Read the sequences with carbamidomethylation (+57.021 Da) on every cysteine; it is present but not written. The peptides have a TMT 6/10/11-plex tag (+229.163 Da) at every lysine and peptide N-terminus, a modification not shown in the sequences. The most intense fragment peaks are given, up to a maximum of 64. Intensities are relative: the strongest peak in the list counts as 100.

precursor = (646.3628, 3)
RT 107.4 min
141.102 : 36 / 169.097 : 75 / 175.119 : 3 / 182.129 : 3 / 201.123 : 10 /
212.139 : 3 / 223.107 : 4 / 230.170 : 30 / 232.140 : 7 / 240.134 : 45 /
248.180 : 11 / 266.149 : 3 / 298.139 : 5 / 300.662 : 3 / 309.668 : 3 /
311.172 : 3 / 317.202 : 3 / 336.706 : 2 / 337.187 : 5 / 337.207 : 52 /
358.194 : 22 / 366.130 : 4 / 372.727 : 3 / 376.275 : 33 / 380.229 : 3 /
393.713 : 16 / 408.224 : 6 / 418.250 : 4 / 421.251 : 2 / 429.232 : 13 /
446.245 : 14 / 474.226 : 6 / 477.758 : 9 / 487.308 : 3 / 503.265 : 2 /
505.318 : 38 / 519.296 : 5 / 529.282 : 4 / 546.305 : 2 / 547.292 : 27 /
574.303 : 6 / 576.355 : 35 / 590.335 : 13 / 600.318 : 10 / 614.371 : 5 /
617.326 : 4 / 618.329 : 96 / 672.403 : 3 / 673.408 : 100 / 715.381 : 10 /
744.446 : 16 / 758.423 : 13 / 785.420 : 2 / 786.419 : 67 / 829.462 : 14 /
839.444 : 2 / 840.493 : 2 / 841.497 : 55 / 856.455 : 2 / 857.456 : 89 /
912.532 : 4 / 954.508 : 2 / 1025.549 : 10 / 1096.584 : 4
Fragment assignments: 141.10: int. AP-CO, 169.10: int. AP, 230.17: tag ion, 240.13: int. APA, 266.15: int. PAP, 298.14: int. PAE, 311.17: int. APAA, 317.20: b1, 337.19: int. PAAP, 337.21: y4(2+), 372.73: y5(2+), 376.28: y1, 408.22: int. PAAPA, 418.25: a2, 421.25: y6(2+), 446.25: b2, 487.31: y2-H2O, 505.32: y2, 519.30: a3, 529.28: b3-H2O, 547.29: b3, 576.36: y3, 590.34: a4, 600.32: b4-H2O, 618.33: b4, 673.41: y4, 715.38: b5, 744.45: y5, 758.42: a6, 786.42: b6, 829.46: a7, 839.44: b7-H2O, 841.50: y6, 857.46: b7, 912.53: y7, 954.51: b8, 1025.55: b9, 1096.58: b10
Proposed peptide: SETAPAAPAAPAPAEK
Reliability: 0.99
Modified residues: only the fixed ones
Theoretical neutral mass: 1936.0671 Da
Precursor mass error: -0.3 ppm
Explained intensity: 86%
Cleavages seen: 15 of 15
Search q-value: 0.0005

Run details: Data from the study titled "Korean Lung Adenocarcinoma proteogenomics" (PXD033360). Organism of origin: Homo sapiens. Sample details: material: lung tissue; clinical group: never-smoker lung adenocarcinoma without EGFR or ALK alteration; extract: tryptic peptides, high-pH reversed-phase fraction, global proteome; fraction: 1. Cleavage enzyme: trypsin. MS instrument: Q Exactive | fragmentation: HCD.